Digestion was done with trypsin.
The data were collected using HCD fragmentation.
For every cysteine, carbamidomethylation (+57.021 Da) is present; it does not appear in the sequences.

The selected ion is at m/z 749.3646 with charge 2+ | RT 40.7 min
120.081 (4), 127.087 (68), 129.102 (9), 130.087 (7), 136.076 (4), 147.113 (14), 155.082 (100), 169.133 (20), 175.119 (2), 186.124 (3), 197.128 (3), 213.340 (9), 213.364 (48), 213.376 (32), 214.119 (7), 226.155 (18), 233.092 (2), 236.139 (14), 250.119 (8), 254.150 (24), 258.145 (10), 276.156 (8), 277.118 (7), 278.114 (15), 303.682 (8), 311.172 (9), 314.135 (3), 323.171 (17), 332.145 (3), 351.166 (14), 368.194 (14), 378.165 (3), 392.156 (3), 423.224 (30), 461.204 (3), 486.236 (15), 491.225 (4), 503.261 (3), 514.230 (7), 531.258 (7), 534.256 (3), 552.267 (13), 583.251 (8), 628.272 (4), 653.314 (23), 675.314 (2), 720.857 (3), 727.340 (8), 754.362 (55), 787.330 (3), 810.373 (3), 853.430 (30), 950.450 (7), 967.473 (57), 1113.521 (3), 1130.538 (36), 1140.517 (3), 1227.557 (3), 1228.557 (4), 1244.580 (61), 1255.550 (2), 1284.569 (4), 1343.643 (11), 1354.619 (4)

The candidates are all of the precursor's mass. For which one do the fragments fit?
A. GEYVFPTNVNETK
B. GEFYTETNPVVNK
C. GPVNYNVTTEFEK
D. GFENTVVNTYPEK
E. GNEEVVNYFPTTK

GPVNYNVTTEFEK (C).

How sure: near certain, 99%
Peak labels: 155.082: b2 | 127.087: a2 | 1244.580: y10 | 967.473: y8 | 754.362: y6 | 1130.538: y9 | 423.224: y3 | 853.430: y7 | 254.150: b3 | 653.314: y5 | 169.133: int(PV-CO) | 226.155: a3 | 278.114: int(NY) | 147.113: y1 | 368.194: b4 | 236.139: b3-H2O | 351.166: b4-NH3 | 552.267: y4 | 1343.643: y11 | 258.145: y2-H2O | 311.172: int(PVN) | 129.102: y1-H2O | 276.156: y2 | 250.119: int(NY-CO) | 727.340: b7-NH3 | 531.258: b5 | 214.119: int(VN) | 950.450: y8-NH3 | 277.118: int(EF) | 130.087: y1-NH3 | 514.230: b5-NH3 | 491.225: int(VNYN) | 628.272: b6-NH3 | 136.076: imm Y | 1228.557: y10-NH3 isotope | 120.081: imm F | 1227.557: y10-NH3 | 186.124: int(VN-CO) | 392.156: int(NYN) | 1113.521: y9-NH3 | 720.857: y12 2+ | 503.261: a5 | 314.135: int(TTE-H2O) | 197.128: int(PV) | 534.256: y4-H2O | 332.145: int(TTE) | 378.165: int(TEF)